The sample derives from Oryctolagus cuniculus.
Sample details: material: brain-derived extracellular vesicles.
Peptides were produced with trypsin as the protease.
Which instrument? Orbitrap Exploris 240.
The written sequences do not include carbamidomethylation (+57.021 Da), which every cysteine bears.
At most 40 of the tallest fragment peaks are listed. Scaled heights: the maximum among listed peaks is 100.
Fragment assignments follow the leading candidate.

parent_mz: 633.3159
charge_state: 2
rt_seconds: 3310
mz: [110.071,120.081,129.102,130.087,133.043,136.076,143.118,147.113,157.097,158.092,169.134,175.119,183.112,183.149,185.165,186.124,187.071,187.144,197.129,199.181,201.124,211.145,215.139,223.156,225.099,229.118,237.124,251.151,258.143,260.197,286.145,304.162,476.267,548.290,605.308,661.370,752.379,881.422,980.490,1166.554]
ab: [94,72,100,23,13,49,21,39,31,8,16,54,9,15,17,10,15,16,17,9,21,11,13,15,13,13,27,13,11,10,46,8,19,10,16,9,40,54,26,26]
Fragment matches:
mz,ion
175.119,y1+
476.267,y4+
605.308,y5+
752.379,y6+
881.422,y7+
980.490,y8+
1166.554,y10+
157.097,b2+
158.092,y1-NH3+
129.102,a2+
258.143,a3+
187.071,int GE
201.124,int EV-CO
229.118,int EV
120.081,F immonium
Proposed peptides: {"VGEVEFEGLMR": 0.99}
Modifications: none
Source protein: Adducin 3 (ADD3, U3KMQ6)
Residues: 365-375
Measured neutral mass: 1264.617 Da